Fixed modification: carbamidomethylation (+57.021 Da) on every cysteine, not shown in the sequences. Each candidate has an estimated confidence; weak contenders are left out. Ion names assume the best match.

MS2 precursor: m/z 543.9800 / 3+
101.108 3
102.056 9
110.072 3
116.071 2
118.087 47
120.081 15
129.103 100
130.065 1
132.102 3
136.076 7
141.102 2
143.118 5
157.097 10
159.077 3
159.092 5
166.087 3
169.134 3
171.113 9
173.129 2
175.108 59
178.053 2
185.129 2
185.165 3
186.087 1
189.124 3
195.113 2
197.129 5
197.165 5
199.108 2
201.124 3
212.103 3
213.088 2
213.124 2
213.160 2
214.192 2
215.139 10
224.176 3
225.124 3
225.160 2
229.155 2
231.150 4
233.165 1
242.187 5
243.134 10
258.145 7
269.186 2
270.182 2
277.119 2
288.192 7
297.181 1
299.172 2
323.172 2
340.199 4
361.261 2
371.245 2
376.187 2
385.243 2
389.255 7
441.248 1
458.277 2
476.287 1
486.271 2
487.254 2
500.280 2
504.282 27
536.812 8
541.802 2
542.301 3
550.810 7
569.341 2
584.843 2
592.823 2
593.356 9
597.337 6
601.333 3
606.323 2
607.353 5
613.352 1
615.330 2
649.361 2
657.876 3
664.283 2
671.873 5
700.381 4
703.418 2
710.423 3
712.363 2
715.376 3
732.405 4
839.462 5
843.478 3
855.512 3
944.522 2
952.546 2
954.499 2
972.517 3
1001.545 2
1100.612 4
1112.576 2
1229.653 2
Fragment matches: 101.11: a1, 102.06: imm(E), 118.09: y1, 120.08: imm(F), 157.10: y2-H2O, 175.11: y2, 214.19: a2, 224.18: b2-H2O, 225.16: b2-NH3, 242.19: b2, 258.15: int TGV, 270.18: y3-H2O, 288.19: y3, 340.20: int PNK, 361.26: a3, 371.25: b3-H2O, 376.19: int LFD, 389.26: b3, 441.25: int PNKT, 458.28: y9++, 476.29: a4, 486.27: b4-H2O, 487.25: b4-NH3, 504.28: b4, 541.80: b10-H2O++, 542.30: b10-NH3++, 550.81: b10++, 597.34: int PNKTGV, 601.33: b5, 607.35: b11++, 671.87: b12++, 715.38: b6, 843.48: b7, 944.52: b8, 1001.55: b9, 1100.61: b10
Peptide call: KLFDPNKTGVIELGV
Posterior probability: 99%
Formula: C75H124N18O22
Theoretical neutral mass: 1628.9138 Da
Error: +2.7 ppm
Explained intensity: 47%
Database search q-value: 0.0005
Protein match: EF-hand domain-containing protein (A0A1I8GCD0)
Organism: Macrostomum lignano
Observed mass: 1628.918 Da
Cleavage: one end was not made by the enzyme

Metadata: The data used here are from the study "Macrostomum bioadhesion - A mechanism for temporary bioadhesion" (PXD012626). Organism: Macrostomum lignano. Digestion protease: Lys-N. Spectra were recorded on Q Exactive using HCD fragmentation.